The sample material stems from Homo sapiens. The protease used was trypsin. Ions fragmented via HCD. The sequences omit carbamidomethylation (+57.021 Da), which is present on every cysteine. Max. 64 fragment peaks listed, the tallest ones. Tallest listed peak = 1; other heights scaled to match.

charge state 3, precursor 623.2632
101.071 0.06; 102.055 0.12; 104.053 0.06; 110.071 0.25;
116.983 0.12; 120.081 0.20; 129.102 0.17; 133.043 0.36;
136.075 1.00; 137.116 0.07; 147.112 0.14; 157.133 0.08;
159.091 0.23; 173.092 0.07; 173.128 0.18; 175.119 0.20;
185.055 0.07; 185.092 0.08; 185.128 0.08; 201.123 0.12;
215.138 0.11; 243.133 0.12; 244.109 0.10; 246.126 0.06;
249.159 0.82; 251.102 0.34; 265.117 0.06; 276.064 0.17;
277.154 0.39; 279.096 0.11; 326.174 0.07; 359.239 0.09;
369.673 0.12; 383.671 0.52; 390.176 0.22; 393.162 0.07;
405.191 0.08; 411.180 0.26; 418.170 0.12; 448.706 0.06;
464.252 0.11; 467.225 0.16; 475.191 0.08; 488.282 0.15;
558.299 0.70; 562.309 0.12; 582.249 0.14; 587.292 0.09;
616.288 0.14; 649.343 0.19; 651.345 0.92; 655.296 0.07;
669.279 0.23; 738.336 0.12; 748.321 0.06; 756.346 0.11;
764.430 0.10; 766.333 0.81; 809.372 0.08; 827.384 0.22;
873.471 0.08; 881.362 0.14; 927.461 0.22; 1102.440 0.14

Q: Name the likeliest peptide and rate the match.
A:
#1 CIHPFTACDPSDYER: very high, 99%

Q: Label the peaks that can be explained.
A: 102.055 is immonium E | 110.071 is immonium H | 120.081 is immonium F | 133.043 is a1 | 136.075 is immonium Y | 173.092 is internal TA | 175.119 is y1 | 185.092 is internal PS | 246.126 is a2 | 251.102 is internal DY-CO | 276.064 is internal CD | 279.096 is internal DY | 369.673 is b6-H2O^2 | 383.671 is y6^2 | 405.191 is b7-H2O^2 | 411.180 is b3 | 467.225 is y3 | 582.249 is y4 | 655.296 is b5 | 669.279 is y5 | 738.336 is b6-H2O | 748.321 is y6-H2O | 756.346 is b6 | 766.333 is y6 | 809.372 is b7-H2O | 827.384 is b7 | 881.362 is y7 | 1102.440 is b9

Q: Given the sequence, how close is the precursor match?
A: Using the theoretical m/z of 623.2628, one obtains an error of +0.7 ppm.

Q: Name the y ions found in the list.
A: y1, y3, y4, y5, y6 and y7.